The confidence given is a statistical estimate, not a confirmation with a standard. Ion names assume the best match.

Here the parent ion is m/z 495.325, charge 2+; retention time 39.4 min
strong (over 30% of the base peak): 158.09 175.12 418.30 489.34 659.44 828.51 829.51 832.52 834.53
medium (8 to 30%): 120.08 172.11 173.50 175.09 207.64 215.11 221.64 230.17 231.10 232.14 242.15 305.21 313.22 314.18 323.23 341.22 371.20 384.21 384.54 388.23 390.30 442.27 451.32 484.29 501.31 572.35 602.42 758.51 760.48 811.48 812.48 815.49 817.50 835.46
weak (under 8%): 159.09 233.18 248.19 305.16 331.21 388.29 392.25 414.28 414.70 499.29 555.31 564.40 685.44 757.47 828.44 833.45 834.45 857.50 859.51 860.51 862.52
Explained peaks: 175.12 -> y1 +R; 232.14 -> y2 +G; 331.21 -> y3 +V; 388.23 -> y4 +G; 501.31 -> y5 +L; 572.35 -> y6 +A; 418.30 -> b1 +(+304.21)-L; 489.34 -> b2 +A; 602.42 -> b3 +L; 659.44 -> b4 +G; 758.51 -> b5 +V; 158.09 -> y1-NH3; 215.11 -> y2-NH3; 314.18 -> y3-NH3; 371.20 -> y4-NH3; 484.29 -> y5-NH3; 390.30 -> a1; 242.15 -> int(ALG); 341.22 -> int(ALGV); 305.21 -> cleaved tag
Interpretation: (+304.21)-LALGVGR - confident, 99%
Formula: C38[13C]7H81N11[15N]2O11; Monoisotopic mass: 988.6354 Da; Bonds covered: 6 of 6; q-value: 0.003; Order not fixed by the main ion series: none

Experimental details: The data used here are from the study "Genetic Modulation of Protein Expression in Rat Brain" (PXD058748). The sample was sourced from Rattus norvegicus. Sample conditions: material: whole brain. Proteolysis was carried out with trypsin. The instrument in this experiment was Orbitrap Fusion; ions were fragmented by HCD.